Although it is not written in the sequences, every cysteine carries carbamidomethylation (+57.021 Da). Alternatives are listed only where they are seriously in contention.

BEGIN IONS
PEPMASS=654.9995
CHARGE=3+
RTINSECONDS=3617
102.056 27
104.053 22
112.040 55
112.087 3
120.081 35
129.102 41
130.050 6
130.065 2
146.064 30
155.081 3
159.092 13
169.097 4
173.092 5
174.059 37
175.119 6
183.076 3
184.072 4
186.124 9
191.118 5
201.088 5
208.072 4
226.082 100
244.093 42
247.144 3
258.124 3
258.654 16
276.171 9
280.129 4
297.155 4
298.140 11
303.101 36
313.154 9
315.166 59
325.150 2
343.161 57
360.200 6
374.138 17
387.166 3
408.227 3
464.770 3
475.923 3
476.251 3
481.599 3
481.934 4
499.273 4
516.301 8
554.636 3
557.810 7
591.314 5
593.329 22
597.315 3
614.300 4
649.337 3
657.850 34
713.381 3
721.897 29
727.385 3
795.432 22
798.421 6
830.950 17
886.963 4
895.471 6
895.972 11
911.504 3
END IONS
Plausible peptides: {"[+42.0106]-MEAFKEAWLAIDRQGR": "almost certain, 99%"}
Mods: acetylation on the N-terminus | Calculated monoisotopic mass: 1961.9782 Da | Share of listed intensity explained: 51% | Backbone bonds with an ion: 12 of 15 | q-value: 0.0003 | Neutral mass: 1961.977 Da | Stretches of unproven order: A10-D12, Q14-G15
Fragment annotation: {"immonium E": 102.056, "immonium M": 104.053, "immonium R-17": 112.087, "immonium F": 120.081, "a1": 146.064, "immonium W": 159.092, "int(EA-28)": 173.092, "b1": 174.059, "y1": 175.119, "int(EA-18)": 183.076, "int(EA)": 201.088, "int(AW)": 258.124, "y4(2+)": 258.654, "int(FK)": 276.171, "b2": 303.101, "y3": 360.200, "b3": 374.138, "int(EAW)": 387.166, "y7(2+)": 408.227, "y8(2+)": 464.770, "int(EAFK)": 476.251, "y4-17": 499.273, "y4": 516.301, "y9(2+)": 557.810, "y10(2+)": 593.329, "y15(3+)": 597.315, "y5-17": 614.300, "y11(2+)": 657.850, "y12-17(2+)": 713.381, "y12(2+)": 721.897, "y6-17": 727.385, "y13(2+)": 795.432, "y7-17": 798.421, "y14(2+)": 830.950, "y15-17(2+)": 886.963, "y15(2+)": 895.471, "y15(2+) isotope": 895.972, "y8-17": 911.504}

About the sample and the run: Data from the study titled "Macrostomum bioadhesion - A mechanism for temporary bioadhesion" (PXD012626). organism=Macrostomum lignano. Sample details: strain: DV1. The enzyme used for digestion was trypsin. Spectra were recorded on Q Exactive using HCD fragmentation.